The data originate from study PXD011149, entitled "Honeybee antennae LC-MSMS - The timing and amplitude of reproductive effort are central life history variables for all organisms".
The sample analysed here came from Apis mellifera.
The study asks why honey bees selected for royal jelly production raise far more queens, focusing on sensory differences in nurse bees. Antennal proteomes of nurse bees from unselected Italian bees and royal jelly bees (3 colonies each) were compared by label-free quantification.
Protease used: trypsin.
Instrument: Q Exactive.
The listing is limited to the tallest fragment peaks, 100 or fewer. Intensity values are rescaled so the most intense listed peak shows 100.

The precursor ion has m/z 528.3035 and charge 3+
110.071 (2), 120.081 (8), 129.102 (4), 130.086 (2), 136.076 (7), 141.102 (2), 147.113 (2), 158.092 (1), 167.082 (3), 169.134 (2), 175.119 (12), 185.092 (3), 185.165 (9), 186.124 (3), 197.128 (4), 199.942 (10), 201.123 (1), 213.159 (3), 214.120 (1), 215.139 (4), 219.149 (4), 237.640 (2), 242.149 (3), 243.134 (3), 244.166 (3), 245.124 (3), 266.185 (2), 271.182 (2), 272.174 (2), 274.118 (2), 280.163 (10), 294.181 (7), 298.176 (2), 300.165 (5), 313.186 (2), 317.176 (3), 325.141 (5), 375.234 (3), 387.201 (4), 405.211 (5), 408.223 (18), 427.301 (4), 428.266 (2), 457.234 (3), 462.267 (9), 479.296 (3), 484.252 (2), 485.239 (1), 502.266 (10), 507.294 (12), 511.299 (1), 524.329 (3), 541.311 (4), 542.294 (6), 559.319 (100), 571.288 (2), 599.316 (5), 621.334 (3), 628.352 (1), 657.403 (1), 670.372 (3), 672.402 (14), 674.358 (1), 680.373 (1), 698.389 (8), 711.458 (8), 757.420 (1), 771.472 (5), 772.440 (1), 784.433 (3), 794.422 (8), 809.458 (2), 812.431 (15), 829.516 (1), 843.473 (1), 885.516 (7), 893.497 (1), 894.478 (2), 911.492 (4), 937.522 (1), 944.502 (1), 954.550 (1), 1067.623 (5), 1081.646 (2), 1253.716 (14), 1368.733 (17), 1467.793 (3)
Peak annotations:
175.119 → y1 +R
375.234 → y3 +LS
462.267 → y4 +S
559.319 → y5 +P
280.163 → y5++
672.402 → y6 +L
771.472 → y7 +V
885.516 → y8 +N
1081.646 → y10 +PV
242.149 → b2 +QI
405.211 → b3 +Y
502.266 → b4 +P
599.316 → b5 +P
698.389 → b6 +V
812.431 → b7 +N
911.492 → b8 +V
158.092 → y1-NH3
245.124 → y2-NH3
541.311 → y5-H2O
542.294 → y5-NH3
387.201 → b3-H2O
484.252 → b4-H2O
485.239 → b4-NH3
680.373 → b6-H2O
794.422 → b7-H2O
893.497 → b8-H2O
894.478 → b8-NH3
784.433 → a7
167.082 → int(PS-H2O)
169.134 → int(PV-CO)
185.092 → int(PS)
185.165 → int(VL-CO)
186.124 → int(VN-CO)
197.128 → int(PV)
201.123 → int(SL)
213.159 → int(VL)
214.120 → int(VN)
294.181 → int(PPV)
298.176 → int(LPS)
313.186 → int(VNV)
408.223 → int(PPVN)
507.294 → int(PPVNV)
136.076 → Y immonium
Candidate: QIYPPVNVLPSLSR
Chance of being right: 0.99
Other candidates: none
Mods: none
Chemical formula: C73H119N19O20
Theoretical neutral mass: 1581.8879 Da
Precursor error: +0.5 ppm
Backbone bonds with an ion: 11 of 13
Protein match: Vacuolar proton pump subunit B (551721, A0A7M7RAS0)
Protein's organism: Apis mellifera
Measured neutral mass: 1581.889 Da